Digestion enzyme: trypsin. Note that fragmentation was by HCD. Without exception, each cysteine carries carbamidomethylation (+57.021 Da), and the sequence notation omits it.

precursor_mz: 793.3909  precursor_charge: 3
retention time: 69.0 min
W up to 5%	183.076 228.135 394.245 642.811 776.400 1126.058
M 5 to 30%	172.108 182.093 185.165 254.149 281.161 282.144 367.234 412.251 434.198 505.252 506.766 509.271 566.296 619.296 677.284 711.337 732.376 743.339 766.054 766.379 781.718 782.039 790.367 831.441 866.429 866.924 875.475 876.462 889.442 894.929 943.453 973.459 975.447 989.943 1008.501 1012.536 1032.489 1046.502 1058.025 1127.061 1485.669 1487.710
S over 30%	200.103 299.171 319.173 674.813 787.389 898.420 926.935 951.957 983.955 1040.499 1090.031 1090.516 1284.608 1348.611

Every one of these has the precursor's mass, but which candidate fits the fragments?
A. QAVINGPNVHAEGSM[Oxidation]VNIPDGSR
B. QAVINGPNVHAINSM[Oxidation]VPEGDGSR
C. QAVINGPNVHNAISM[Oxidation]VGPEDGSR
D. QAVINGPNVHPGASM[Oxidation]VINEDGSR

D, i.e. QAVINGPNVHPGASM[Oxidation]VINEDGSR. How many b and y ions does each candidate match? 14 for A, 15 for B, 15 for C and 17 for D.

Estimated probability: 0.99
Explained peaks: y3 319.17 | y4 434.20 | y6 677.28 | y7 790.37 | y8 889.44 | y13 1348.61 | y13^2 674.81 | y14 1485.67 | y14^2 743.34 | y17^2 898.42 | y18^2 926.94 | y19^2 983.96 | y20^2 1040.50 | y21^2 1090.03 | b2 200.10 | b3 299.17 | b4 412.25 | y13-CH4SO^2 642.81 | y14-CH4SO^2 711.34 | y17-CH4SO^2 866.43 | y18-CH4SO^2 894.93 | y19-CH4SO^2 951.96 | y19-NH3^2 975.45 | y20-CH4SO^2 1008.50 | y21-CH4SO^2 1058.03 | b2-H2O 182.09 | b2-NH3 183.08 | b3-H2O 281.16 | b3-NH3 282.14 | b4-H2O 394.25 | b5-NH3 509.27 | b6-NH3 566.30 | b8-H2O 776.40 | b9-H2O 875.48 | b9-NH3 876.46 | b10-H2O 1012.54 | b10-H2O^2 506.77 | a2 172.11 | precursor-H2O^3 787.39 | internal-IN 228.14 | y17-CH4SO^2 13C 866.92